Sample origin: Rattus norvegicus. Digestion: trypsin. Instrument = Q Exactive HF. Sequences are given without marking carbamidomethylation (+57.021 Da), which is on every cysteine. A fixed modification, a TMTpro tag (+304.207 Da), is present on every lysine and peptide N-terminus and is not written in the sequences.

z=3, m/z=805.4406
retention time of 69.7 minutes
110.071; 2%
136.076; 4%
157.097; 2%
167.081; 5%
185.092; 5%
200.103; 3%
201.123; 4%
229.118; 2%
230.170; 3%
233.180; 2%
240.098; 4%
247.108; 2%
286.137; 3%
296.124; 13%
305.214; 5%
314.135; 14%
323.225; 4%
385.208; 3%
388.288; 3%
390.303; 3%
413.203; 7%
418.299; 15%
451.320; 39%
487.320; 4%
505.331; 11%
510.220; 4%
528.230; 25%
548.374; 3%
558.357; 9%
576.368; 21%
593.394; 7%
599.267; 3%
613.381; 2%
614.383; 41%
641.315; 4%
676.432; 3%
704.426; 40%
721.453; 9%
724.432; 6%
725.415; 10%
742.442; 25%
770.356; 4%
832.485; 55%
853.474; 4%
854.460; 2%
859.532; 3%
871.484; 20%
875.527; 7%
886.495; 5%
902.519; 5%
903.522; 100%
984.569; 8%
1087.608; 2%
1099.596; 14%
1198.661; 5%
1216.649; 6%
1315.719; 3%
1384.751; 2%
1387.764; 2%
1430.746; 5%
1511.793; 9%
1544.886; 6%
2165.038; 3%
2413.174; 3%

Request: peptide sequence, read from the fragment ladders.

The precursor sits at m/z 805.4406 with charge 3+, so the neutral mass is 2413.300 Da.

The y series is read from the C-terminus and starts from water plus a proton (19.018):
y1 451.320: +432.302 = K(+304.21)
y2 614.383: +163.063 = Y
y3 742.442: +128.059 = Q
y4 871.484: +129.042 = E
y5 984.569: +113.085 = L/I
y6 1099.596: +115.027 = D
y7 1198.661: +99.065 = V
y? 1511.793: +313.132 = a gap, left open
Step from the last y ion to MH+: 902.51 = a gap, left open

b series (read from the N-terminus; start 1.007, a proton):
b1 418.299: +417.292 = L/I with the terminal +304.21
b2 505.331: +87.032 = S
b3 576.368: +71.037 = A
b4 704.426: +128.058 = Q
b5 832.485: +128.059 = Q
b6 903.522: +71.037 = A
b8 1087.608: +184.086 = a gap that could be P + S
b9 1216.649: +129.041 = E
b10 1315.719: +99.070 = V
b11 1430.746: +115.027 = D

Combined: LSAQQA{184.086}EVDLEQYK. These steps give only the mass of each gap. Mass does not tell L from I, so L stands for either.

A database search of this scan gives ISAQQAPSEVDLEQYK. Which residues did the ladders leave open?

184.086 = PS (calculated 184.085)
The whole peptide comes to 2413.299 Da, against 2413.300 measured.

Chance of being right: 99%
Peak labels: imm(Y) = 136.076, internal-PS-CO = 157.097, internal-PS-H2O = 167.081, internal-PS = 185.092, internal-AQ = 200.103, internal-EV-CO = 201.123, internal-EV = 229.118, internal-PSE-H2O = 296.124, cleaved tag = 305.214, internal-PSE = 314.135, a1 = 390.303, internal-PSEV = 413.203, b1 = 418.299, y1 = 451.320, b2-H2O = 487.320, b2 = 505.331, internal-PSEVD = 528.230, a3 = 548.374, b3-H2O = 558.357, b3 = 576.368, y2 = 614.383, internal-PSEVDL = 641.315, a4 = 676.432, b4 = 704.426, y3-H2O = 724.432, y3-NH3 = 725.415, y3 = 742.442, b5 = 832.485, y4-H2O = 853.474, y4-NH3 = 854.460, y4 = 871.484, a6 = 875.527, b6-NH3 = 886.495, b6 = 903.522, y5 = 984.569, b8 = 1087.608, y6 = 1099.596, y7 = 1198.661, b9 = 1216.649, b10 = 1315.719, b11 = 1430.746, y10 = 1511.793